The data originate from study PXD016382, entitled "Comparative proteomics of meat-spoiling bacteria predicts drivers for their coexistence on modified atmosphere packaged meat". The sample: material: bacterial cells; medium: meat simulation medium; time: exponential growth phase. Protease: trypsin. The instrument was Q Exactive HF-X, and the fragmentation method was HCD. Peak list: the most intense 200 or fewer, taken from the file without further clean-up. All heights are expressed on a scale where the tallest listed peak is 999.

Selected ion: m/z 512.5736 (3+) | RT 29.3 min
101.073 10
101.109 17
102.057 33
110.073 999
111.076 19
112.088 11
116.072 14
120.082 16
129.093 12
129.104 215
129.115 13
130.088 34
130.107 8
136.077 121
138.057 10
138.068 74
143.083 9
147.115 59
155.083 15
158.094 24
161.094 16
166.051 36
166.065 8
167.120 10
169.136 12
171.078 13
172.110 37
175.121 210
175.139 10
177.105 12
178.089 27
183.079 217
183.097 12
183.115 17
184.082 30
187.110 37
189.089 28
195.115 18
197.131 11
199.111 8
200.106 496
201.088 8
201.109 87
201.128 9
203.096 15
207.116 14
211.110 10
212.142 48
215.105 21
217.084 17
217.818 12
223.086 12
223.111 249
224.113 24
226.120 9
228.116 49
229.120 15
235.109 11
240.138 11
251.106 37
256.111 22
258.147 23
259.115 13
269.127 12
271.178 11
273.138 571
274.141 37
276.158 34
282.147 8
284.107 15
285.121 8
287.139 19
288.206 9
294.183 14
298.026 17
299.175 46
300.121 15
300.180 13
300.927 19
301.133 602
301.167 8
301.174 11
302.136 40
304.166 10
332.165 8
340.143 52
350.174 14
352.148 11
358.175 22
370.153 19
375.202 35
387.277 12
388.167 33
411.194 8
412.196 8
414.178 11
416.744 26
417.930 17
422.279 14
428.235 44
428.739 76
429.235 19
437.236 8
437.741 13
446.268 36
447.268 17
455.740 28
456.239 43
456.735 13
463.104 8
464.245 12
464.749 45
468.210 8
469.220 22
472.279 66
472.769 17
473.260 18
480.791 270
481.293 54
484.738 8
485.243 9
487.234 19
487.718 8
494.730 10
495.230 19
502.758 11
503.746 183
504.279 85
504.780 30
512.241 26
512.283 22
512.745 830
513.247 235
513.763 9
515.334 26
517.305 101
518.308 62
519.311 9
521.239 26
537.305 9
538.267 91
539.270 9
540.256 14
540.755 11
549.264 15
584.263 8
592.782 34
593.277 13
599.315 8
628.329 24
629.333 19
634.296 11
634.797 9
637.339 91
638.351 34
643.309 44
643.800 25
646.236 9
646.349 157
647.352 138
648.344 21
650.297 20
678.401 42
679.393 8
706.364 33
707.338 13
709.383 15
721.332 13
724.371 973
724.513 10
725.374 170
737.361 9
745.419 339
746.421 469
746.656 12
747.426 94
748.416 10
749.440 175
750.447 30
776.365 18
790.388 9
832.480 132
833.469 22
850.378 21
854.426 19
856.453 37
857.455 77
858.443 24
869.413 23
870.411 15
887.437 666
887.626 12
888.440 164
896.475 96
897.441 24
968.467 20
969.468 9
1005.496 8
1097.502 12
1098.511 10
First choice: SYTSENSETDKFK (0.90)
Precursor error: +13.2 ppm
Cleavages seen: 10 of 12
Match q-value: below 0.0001
Order not shown by the fragments: S1-Y2, S7-E8
Assignments: y1 at 147.12, y2 at 294.18, y3 at 422.28, y4 at 537.31, y5 at 638.35, y7 at 854.43, y8 at 968.47, y8 2+ at 484.74, y9 at 1097.50, y9 2+ at 549.26, y10 2+ at 592.78, y11 2+ at 643.31, b2 at 251.11, b3 at 352.15, y1-H2O at 129.10, y1-NH3 at 130.09, y6-H2O 2+ at 375.20, y9-H2O 2+ at 540.26, y10-NH3 2+ at 584.26, y11-H2O 2+ at 634.30, a2 at 223.11, K immonium at 101.11, E immonium at 102.06, F immonium at 120.08, Y immonium at 136.08, y1-H2O 13C at 130.11, a2 13C at 224.11, y8 2+ 13C at 485.24, y9-H2O 2+ 13C at 540.76, y11-H2O 2+ 13C at 634.80, y8 13C at 969.47, y9 13C at 1098.51
Likely also present: HYSVYAER, 2+, precursor 512.75. Ions: y1 at 175.12, b2 at 301.13, y2 at 304.17, b3 at 388.17, b4 at 487.23, y4 at 538.27, y5 at 637.34, b5 at 650.30, b6 at 721.33, y6 at 724.37, b7 at 850.38, y7 at 887.44